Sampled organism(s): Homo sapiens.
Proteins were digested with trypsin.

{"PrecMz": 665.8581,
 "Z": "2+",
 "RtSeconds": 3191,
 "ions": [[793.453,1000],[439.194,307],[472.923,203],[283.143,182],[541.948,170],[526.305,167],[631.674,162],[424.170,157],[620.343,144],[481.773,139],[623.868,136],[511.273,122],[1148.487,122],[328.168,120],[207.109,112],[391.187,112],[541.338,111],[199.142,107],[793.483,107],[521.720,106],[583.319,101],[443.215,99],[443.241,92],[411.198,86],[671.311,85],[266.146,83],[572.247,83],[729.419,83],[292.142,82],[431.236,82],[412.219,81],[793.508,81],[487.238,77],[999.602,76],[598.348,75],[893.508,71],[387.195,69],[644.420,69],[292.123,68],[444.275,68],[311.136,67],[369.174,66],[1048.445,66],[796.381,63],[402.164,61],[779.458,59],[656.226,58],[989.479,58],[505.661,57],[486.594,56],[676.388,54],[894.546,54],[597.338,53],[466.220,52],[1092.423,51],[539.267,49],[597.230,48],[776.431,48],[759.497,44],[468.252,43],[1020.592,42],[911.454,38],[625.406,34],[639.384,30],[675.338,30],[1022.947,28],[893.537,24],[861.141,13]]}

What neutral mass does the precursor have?
The expression (m/z − 1.00728) × 2 evaluates to 1329.702 Da.

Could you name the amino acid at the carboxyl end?
R, that is, arginine.

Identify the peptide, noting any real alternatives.
FYQVPVPLPDR
Confidence: high, 99%
Alternatives: none in contention

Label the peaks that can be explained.
283.14	a2
311.14	b2
387.20	y3
411.20	a3
439.19	b3
583.32	y10-H2O++
597.34	y5
776.43	y7-NH3
793.45	y7
1020.59	y9

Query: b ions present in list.
b2 and b3.